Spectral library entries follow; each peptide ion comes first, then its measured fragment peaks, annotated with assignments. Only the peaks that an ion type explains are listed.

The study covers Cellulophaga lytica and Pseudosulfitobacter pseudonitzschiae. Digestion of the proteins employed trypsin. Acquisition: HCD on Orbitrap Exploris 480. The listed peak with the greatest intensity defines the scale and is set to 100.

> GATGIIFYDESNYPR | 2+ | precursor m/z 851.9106
120.081	4	immonium F
136.076	6	immonium Y
159.076	2	internal TG
175.120	3	y1
212.103	4	b3-H2O
230.114	4	b3
233.166	3	internal IF-CO
261.160	2	internal IF
269.125	22	b4-H2O
272.170	13	y2
284.197	2	internal GII
287.135	20	b4
372.225	26	a5
382.210	13	b5-H2O
400.220	28	b5
435.236	4	y3
485.309	9	a6
495.293	7	b6-H2O
513.305	6	b6
549.279	4	y4
636.310	10	y5
642.359	2	b7-H2O
660.377	2	b7
765.353	20	y6
880.382	28	y7
1043.445	54	y8
1190.514	100	y9
1303.598	82	y10
1416.679	5	y11
1473.713	4	y12
Conf.: 0.99

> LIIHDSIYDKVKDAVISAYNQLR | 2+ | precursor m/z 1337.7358
592.348	52	b5
679.384	29	b6
764.414	21	y6
774.438	31	b7-H2O
851.438	27	y7
955.519	20	b8
964.527	22	y8
1064.571	27	b19-NH3++
1070.557	35	b9
1134.630	54	y10
1168.114	41	y20++
1224.633	47	y21++
1250.652	30	b22++
1328.740	43	precursor-H2O++
1329.212	100	precursor-NH3++
1377.741	30	y12
1476.823	33	y13
1540.827	28	b13
1541.829	29	b13 M+1
1604.902	37	y14
1719.940	24	y15
Conf.: 0.99

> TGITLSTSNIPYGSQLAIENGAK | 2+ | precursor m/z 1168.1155
215.139	2	internal IT
272.160	4	b3
275.172	2	y3
355.198	11	b4-H2O
373.209	8	b4
389.216	5	y4
458.297	4	a5
468.285	7	b5-H2O
486.294	6	b5
518.259	11	y5
555.313	3	b6-H2O
573.326	4	b6
631.345	9	y6
646.324	3	internal PYGSQL
656.357	3	b7-H2O
674.357	3	y13++
702.381	11	y7
743.390	3	b8-H2O
815.469	5	y8
857.438	9	b9-H2O
875.450	9	b9
943.520	5	y9
970.529	6	b10-H2O
988.533	24	b10
1087.576	7	y11
1250.637	3	y12
1330.656	7	y13-NH3
1347.693	100	y13
1460.780	6	y14
1574.830	3	y15
1661.855	4	y16
1762.902	3	y17
Conf.: 0.99

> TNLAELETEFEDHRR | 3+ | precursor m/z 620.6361
175.119	9	y1
185.129	2	internal LA
188.103	5	a2
198.088	3	b2-H2O
199.072	5	b2-NH3
200.140	3	internal NL-CO
201.087	2	internal AE
215.140	2	internal EL-CO
216.098	63	b2
228.135	3	internal NL
234.643	3	y3++
243.135	2	internal EL
311.172	3	b3-H2O
312.157	3	b3-NH3
314.171	3	internal LAE
329.182	15	b3
383.193	5	b4-NH3
400.219	2	b4
430.213	4	y6++
451.254	2	y3-NH3
468.279	22	y3
494.737	2	y7++
536.253	2	y8-H2O++
536.750	2	y8-H2O++ M+1
545.258	12	y8++
583.303	3	y4
600.772	5	y9-H2O++
609.779	14	y9++
614.961	2	precursor-NH3+++
657.315	8	y10-H2O++
666.321	38	y10++
721.838	20	y11-H2O++
730.841	67	y11++
757.357	20	y12-H2O++
766.361	100	y12++
813.898	15	y13-H2O++
822.903	67	y13++
842.392	2	y6-NH3
871.418	5	y14-NH3++
879.923	9	y14++
1072.487	2	y8-NH3
Conf.: 0.99

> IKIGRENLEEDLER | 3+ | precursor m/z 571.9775
102.055	10	immonium E
175.119	4	y1
242.187	5	b2
355.271	2	b3
417.246	7	y3
532.276	4	y4
534.283	14	y13+++
661.317	7	y5
680.329	22	y11++
727.870	2	y12-H2O++
736.871	100	y12++
790.360	4	y6
792.403	3	y13-NH3++
800.919	25	y13++
Conf.: 0.99